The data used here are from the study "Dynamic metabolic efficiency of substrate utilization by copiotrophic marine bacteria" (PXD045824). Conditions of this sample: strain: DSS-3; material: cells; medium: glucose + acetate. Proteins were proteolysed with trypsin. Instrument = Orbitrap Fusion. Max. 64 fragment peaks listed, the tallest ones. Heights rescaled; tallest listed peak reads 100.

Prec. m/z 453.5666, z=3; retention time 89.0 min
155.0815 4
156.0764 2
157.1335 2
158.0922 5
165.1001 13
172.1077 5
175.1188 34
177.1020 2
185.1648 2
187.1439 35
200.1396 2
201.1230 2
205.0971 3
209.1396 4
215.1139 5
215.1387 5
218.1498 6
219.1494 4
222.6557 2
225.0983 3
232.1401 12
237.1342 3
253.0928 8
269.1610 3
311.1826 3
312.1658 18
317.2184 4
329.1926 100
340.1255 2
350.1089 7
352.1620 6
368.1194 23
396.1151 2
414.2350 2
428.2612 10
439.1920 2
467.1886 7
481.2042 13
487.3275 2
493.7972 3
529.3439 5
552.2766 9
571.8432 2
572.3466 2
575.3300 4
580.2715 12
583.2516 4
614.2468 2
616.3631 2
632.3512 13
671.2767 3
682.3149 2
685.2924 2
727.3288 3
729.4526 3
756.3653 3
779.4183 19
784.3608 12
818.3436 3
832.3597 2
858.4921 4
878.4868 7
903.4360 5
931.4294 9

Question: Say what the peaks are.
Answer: 155.0815 = internal-PG, 158.0922 = y1-17, 165.1001 = y3^2, 175.1188 = y1, 177.1020 = internal-FG-28, 201.1230 = a2, 205.0971 = internal-FG, 209.1396 = internal-HV-28, 215.1139 = y2-17, 225.0983 = internal-DH-28, 232.1401 = y2, 237.1342 = internal-HV, 253.0928 = internal-DH, 311.1826 = y3-18, 312.1658 = y3-17, 329.1926 = y3, 352.1620 = internal-DHV, 368.1194 = internal-DDH, 428.2612 = y4, 467.1886 = internal-DDHV, 481.2042 = b4, 552.2766 = a5, 575.3300 = y5, 580.2715 = b5, 632.3512 = y6, 756.3653 = a7, 779.4183 = y7, 784.3608 = b7, 878.4868 = y8, 903.4360 = a8, 931.4294 = b8

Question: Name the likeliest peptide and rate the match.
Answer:
#1 IDDHVFGFVPGR (prob. 99%)

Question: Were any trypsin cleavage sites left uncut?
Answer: No site was missed.

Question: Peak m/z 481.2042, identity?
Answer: mz=481.2042; ion=b4; description=the first 4 residues (IDDH), charge 1+

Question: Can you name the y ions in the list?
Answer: y1, y2, y3, y4, y5, y6, y7 and y8.